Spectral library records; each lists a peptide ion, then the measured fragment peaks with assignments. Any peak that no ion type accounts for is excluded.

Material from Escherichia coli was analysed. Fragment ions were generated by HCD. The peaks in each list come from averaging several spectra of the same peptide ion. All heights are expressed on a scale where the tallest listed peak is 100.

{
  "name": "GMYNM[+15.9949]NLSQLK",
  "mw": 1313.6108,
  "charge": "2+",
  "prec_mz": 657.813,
  "mass_to_charge": [101.071, 104.053, 129.102, 130.086, 136.076, 147.113, 161.074, 189.069, 242.187, 260.197, 315.166, 370.248, 371.232, 376.131, 388.259, 443.228, 475.287, 588.375, 702.414, 785.453, 849.446, 899.493, 963.492, 1062.562],
  "y": [12, 4, 37, 22, 100, 41, 17, 6, 4, 22, 3, 5, 5, 3, 3, 4, 16, 5, 8, 3, 4, 6, 4, 3],
  "ion": ["imm. Q", "imm. M", "y1-18", "y1-17", "imm. Y", "y1", "a2", "b2", "y2-18", "y2", "internal NLS", "y3-18", "y3-17", "internal NM[+15.9949]N", "y3", "internal NLSQ", "y4", "y5", "y6", "y7-64", "y7", "y8-64", "y8", "y9-64"]
}
Reliability: near certain, 99%

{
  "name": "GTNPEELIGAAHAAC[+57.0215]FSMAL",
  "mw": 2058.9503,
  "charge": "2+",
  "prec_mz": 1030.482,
  "mass_to_charge": [203.139, 255.109, 273.119, 290.116, 334.179, 356.144, 469.229, 470.188, 482.188, 499.216, 582.312, 628.257, 723.329, 724.319, 741.340, 854.422, 1007.440, 1078.481, 1149.519, 1188.527, 1206.537, 1319.620, 1332.650, 1432.702],
  "y": [37, 19, 13, 15, 10, 100, 56, 15, 7, 8, 13, 19, 15, 11, 30, 11, 14, 9, 9, 14, 68, 30, 11, 15],
  "ion": ["y2", "b3-18", "b3", "internal SMA", "y3", "internal PEE", "internal PEEL", "internal NPEE", "b5-17", "b5", "internal PEELI", "b6", "b7-18", "b7-17", "b7", "b8", "y9", "y10", "y11", "y12-18", "y12", "y13", "b14", "y14"]
}
Reliability: near certain, 99%

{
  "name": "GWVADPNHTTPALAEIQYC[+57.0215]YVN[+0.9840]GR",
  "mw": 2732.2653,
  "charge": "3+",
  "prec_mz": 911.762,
  "mass_to_charge": [136.076, 159.091, 175.118, 215.114, 216.114, 232.141, 244.109, 245.109, 343.175, 347.168, 353.218, 405.207, 446.232, 609.295, 615.272, 615.765, 624.281, 680.830, 716.348, 769.327, 780.869, 932.394, 1043.430, 1060.454, 1079.490, 1160.528, 1173.532, 1247.562, 1302.596, 1373.610, 1431.676, 1560.724],
  "y": [33, 35, 29, 11, 14, 100, 56, 10, 19, 56, 9, 11, 9, 24, 13, 9, 36, 13, 16, 42, 10, 80, 19, 54, 15, 9, 14, 29, 11, 15, 10, 14],
  "ion": ["imm. Y", "imm. W", "y1", "y2-17", "a2", "y2", "b2", "b2+i", "b3", "y3", "internal PALA", "internal IQY", "y4", "y5", "b12-18^2", "b12-17^2", "b12^2", "b13^2", "b14^2", "y6", "b15^2", "y7", "y8-17", "y8", "b10", "y20^2", "y9", "b12", "y10", "y11", "b14", "b15"]
}
Reliability: near certain, 99%

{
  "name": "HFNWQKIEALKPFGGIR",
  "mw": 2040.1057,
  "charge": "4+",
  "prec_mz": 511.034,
  "mass_to_charge": [159.093, 175.120, 257.141, 285.137, 323.690, 381.169, 387.737, 399.180, 402.249, 468.749, 477.754, 535.315, 549.319, 585.259, 600.863, 646.372, 664.909, 713.318, 774.467, 841.419, 958.587],
  "y": [20, 30, 12, 20, 31, 11, 5, 9, 34, 5, 6, 5, 35, 11, 8, 100, 5, 18, 11, 6, 5],
  "ion": ["imm. W", "y1", "a2", "b2", "y6^2", "b3-18", "y7^2", "b3", "y4", "b7-18^2", "b7^2", "y10-18^2", "y5", "b4", "y11^2", "y6", "y12^2", "b5", "y7", "b6", "y9"]
}
Reliability: near certain, 99%